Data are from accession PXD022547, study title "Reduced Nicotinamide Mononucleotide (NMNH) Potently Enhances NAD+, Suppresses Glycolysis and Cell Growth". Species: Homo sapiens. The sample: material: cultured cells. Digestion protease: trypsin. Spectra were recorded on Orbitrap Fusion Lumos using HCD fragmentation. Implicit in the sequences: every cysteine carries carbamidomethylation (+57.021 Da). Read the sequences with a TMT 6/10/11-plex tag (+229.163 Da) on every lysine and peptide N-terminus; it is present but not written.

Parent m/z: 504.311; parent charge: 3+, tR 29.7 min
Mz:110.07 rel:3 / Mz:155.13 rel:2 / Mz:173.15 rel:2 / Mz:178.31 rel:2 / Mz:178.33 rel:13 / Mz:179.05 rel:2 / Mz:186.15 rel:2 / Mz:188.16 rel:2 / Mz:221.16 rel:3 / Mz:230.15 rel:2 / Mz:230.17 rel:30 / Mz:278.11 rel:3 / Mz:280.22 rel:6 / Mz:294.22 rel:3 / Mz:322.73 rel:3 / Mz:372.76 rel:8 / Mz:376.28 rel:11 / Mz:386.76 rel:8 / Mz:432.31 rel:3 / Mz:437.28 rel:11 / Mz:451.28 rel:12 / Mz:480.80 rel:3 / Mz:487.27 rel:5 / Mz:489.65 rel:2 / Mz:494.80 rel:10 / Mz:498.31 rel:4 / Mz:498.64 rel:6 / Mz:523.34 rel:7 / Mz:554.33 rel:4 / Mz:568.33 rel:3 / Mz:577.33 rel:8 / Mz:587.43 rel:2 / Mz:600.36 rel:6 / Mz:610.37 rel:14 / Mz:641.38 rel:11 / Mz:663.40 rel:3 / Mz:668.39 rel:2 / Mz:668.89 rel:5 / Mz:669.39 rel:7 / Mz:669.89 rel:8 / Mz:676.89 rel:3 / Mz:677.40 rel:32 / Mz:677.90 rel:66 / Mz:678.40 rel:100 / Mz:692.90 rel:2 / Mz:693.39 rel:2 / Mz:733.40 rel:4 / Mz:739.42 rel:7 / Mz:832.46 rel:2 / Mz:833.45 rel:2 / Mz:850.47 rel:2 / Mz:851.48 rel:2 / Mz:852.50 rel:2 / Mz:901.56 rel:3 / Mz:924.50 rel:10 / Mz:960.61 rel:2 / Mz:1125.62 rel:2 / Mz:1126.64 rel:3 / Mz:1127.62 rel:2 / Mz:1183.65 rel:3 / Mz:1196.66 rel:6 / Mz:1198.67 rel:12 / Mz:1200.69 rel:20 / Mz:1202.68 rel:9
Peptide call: KGQESFK
ID confidence: almost certain, 99%
PTMs: only the fixed ones | Calculated mass: 1509.9124 Da | Backbone bonds with an ion: 6 of 6 | Protein match: Nucleophosmin (NPM1, P06748) | Protein's organism: Homo sapiens | Neutral mass: 1509.911 Da | Residues whose order the peaks leave open: none
What each peak is: {"whole tag": 230.17, "b_1²⁺": 294.22, "b_2²⁺": 322.73, "y_1": 376.28, "b_3²⁺": 386.76, "b_4²⁺": 451.28, "b_5²⁺": 494.80, "parent-H2O³⁺": 498.31, "parent-NH3³⁺": 498.64, "y_2": 523.34, "b_6²⁺": 568.33, "b_1": 587.43, "y_3": 610.37, "y_4": 739.42, "b_4": 901.56, "y_6": 924.50}